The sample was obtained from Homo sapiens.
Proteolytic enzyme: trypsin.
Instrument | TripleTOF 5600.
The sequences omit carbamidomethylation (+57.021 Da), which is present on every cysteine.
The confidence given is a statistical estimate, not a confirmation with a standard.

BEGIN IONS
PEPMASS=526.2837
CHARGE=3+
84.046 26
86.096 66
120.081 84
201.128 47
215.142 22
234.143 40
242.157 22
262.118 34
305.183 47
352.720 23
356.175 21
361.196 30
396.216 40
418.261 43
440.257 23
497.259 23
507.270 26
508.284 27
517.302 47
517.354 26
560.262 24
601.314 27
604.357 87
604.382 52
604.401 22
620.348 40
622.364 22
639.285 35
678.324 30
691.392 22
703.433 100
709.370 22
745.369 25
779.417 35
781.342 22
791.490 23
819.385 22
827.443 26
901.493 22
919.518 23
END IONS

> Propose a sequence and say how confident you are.
LQSSLESEVSVLASK (0.99)

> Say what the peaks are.
703.433 = y_7; 604.357 = y_6; 86.096 = immonium L/I; 305.183 = y_3; 418.261 = y_4; 234.143 = y_2; 745.369 = b_7; 919.518 = y_9; 901.493 = y_9-18

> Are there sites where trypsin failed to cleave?
No missed cleavages.